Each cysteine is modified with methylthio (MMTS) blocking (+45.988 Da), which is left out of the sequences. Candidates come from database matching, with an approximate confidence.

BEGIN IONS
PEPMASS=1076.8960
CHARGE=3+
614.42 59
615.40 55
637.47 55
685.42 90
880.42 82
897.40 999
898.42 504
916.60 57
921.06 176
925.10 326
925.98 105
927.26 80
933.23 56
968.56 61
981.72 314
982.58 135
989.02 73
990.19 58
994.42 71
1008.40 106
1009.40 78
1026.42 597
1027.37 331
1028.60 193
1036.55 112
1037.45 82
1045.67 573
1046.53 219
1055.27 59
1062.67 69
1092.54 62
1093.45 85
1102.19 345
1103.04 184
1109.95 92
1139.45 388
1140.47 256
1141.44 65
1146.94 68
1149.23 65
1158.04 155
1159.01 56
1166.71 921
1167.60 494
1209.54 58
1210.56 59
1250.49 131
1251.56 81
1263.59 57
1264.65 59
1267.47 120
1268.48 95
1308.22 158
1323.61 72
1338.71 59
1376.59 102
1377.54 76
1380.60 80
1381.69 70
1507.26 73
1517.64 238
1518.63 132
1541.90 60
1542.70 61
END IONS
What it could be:
#1 LLRPGSTYFNLNPFEVLQIEPDAPIDAAK, 90%
Chemical formula: C149H230N36O44; Mass error: -6.3 ppm; Bonds covered: 9 of 28; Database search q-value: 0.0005; Protein match: J domain-containing protein (BEMITA_LOCUS3306, A0A9P0A4S0); Residues: 50-78; Observed mass: 3227.666 Da
Peaks accounted for:
897.40 → y9
1166.71 → b20²⁺
1026.42 → y10
1045.67 → b18²⁺
898.42 → y9 isotope
1139.45 → y11
1102.19 → b19²⁺
1027.37 → y10 isotope
925.10 → b16²⁺
981.72 → b17²⁺
1140.47 → y11 isotope
1308.22 → b23²⁺
1158.04 → b20-NH3²⁺ or b20-H2O²⁺
1250.49 → y12-NH3
1267.47 → y12
1036.55 → b18-H2O²⁺
1008.40 → y10-H2O
1376.59 → b12
1268.48 → y12 isotope
685.42 → y7
1093.45 → b19-NH3²⁺ or b19-H2O²⁺
880.42 → y9-NH3
1251.56 → y12-NH3 isotope
1380.60 → y13
927.26 → y17²⁺
1377.54 → b12 isotope
1381.69 → y13 isotope
1541.90 → b28²⁺
614.42 → y6
1263.59 → b22-H2O²⁺

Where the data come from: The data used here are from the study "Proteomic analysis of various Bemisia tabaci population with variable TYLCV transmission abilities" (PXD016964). Sample: Bemisia tabaci. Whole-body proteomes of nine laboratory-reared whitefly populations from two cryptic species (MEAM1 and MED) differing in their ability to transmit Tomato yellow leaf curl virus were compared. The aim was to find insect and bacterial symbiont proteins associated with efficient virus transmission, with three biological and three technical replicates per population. Experimental condition: material: whole adult insects; medium: cotton seedlings. The enzyme used for digestion was trypsin. What were the spectra measured on? LTQ Orbitrap Velos. Fragment masses are of low resolution, good to about 0.5 m/z.